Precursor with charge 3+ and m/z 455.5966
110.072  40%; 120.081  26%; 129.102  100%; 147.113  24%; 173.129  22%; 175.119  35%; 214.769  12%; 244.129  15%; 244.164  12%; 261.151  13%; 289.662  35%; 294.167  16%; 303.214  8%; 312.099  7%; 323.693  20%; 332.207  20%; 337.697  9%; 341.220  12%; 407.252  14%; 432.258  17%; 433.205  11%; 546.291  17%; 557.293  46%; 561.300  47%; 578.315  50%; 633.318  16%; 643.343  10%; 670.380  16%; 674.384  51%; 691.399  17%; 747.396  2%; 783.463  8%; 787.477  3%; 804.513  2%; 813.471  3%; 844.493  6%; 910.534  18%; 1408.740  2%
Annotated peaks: y1 (147.113) | y2 (303.214) | y3 (432.258) | y4 (561.300) | y5 (674.384) | y5 2+ (337.697) | y7 (844.493) | b2 (294.167) | b3 (407.252) | b4 2+ (261.151) | b5 (578.315) | b5 2+ (289.662) | b6 (691.399) | y1-H2O (129.102) | imm. H (110.072)
Ranked matches:
* RHLNGLLEERK - near certain, 99%
PTMs: none; Formula: C58H101N21O17; Calculated monoisotopic mass: 1363.7684 Da; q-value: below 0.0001; Protein match: Chromosome-associated kinesin KIF4 (Kif4, P33174); Protein's organism: Mus musculus; Order taken from the database: R1-H2

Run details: Sample source (organism): Mus musculus. Conditions of this sample: material: nuclear extract; extract: GFP-trap immunoprecipitate. The digestion used trypsin. Instrument = Q Exactive HF-X; fragmentation = HCD.